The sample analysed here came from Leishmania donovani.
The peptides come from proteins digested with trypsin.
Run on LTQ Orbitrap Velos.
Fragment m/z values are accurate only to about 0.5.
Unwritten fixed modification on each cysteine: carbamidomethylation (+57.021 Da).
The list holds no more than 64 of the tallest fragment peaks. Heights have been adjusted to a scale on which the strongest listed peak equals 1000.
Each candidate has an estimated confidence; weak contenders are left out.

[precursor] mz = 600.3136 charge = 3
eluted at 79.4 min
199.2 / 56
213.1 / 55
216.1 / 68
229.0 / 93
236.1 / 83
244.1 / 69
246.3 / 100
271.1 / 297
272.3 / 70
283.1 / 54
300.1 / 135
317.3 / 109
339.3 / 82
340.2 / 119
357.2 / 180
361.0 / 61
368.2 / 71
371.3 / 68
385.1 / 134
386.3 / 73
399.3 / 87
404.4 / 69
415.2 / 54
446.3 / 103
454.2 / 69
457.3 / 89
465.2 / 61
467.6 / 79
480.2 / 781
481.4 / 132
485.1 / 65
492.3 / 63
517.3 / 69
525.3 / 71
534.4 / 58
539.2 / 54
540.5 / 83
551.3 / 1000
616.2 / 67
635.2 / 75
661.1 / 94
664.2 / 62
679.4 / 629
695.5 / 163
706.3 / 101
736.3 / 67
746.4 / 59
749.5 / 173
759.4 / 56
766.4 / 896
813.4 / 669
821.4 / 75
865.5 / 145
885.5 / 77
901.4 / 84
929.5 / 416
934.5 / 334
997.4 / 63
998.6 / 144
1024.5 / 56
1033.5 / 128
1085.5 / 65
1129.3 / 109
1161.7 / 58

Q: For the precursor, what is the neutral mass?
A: Neutral mass = 3 × (m/z − 1.00728) = 1797.919 Da.

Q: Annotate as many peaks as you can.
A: y2 +AR 246.3; y3 +A 317.3; y4 +Y 480.2; y5 +A 551.3; y6 +Q 679.4; y6 2+ 340.2; y7 +S 766.4; y8 +V 865.5; b4 399.3; b6 +VH 635.2; b8 +GG 749.5; b10 +GQ 934.5; a4 371.3; b11 or y10-NH3 1033.5

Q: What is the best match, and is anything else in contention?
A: IDVAVHGGGQVSQAYAAR
Est. probability: 99%

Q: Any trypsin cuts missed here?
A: No missed cleavages.

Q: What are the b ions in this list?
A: b4, b6, b8 and b10.

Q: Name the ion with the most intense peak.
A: The identity of the m/z 551.3 peak is y5: the last 5 residues (AYAAR), charge 1+.